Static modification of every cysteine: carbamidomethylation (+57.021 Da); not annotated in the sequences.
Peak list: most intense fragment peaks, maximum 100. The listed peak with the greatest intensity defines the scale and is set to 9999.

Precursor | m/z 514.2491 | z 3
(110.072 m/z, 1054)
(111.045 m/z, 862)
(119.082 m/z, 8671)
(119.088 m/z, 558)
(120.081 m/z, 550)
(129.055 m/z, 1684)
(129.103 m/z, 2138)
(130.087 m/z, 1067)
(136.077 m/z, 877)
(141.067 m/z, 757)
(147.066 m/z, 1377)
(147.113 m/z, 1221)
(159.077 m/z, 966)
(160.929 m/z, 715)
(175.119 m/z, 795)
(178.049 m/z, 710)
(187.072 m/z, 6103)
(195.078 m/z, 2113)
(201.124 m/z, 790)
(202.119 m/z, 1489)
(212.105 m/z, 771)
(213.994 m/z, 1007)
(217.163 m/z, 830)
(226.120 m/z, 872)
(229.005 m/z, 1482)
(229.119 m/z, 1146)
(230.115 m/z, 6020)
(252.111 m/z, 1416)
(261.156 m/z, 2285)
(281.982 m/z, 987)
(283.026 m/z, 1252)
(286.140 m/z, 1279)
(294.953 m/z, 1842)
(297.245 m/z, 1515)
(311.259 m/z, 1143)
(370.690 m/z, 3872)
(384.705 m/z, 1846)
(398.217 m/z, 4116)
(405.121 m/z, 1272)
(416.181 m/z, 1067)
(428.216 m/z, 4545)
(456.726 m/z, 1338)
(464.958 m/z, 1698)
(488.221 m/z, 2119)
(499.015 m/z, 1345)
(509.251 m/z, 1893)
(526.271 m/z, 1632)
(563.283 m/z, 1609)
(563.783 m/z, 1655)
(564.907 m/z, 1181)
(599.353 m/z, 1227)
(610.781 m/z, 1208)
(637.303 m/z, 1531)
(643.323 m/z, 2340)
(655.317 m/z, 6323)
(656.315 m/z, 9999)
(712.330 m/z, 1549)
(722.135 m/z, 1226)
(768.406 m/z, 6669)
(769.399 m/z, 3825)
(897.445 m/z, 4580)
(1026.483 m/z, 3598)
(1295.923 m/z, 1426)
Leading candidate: TQGEVEEIEQHNK
Match probability: 0.99
Calculated mass: 1539.7165 Da; Precursor mass error: +5.8 ppm; Matched intensity: 55%; From protein: Calcium-binding and coiled-coil domain-containing protein 2 (CALCOCO2, Q13137); Taxon: Homo sapiens; Residues whose order the peaks leave open: T1-Q2, G3-E4
Ions assigned:
- imm. H, 110.07
- y1-H2O+, 129.10
- y1-NH3+, 130.09
- y1+, 147.11
- int(GE-CO), 159.08
- int(GE), 187.07
- int(EV-CO), 201.12
- a2+, 202.12
- b2-H2O+, 212.11
- int(EV), 229.12
- b2+, 230.12
- int(HN), 252.11
- y2+, 261.16
- int(GEV), 286.14
- y6++, 384.71
- y3+, 398.22
- b4+, 416.18
- y4-NH3+, 509.25
- y4+, 526.27
- y9++, 563.28
- y9++ isotope, 563.78
- y5-H2O+, 637.30
- y5+, 655.32
- y11++, 656.32
- y6+, 768.41
- y7+, 897.45
- y8+, 1026.48

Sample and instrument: The biological source of the sample is Homo sapiens. These are HCD spectra.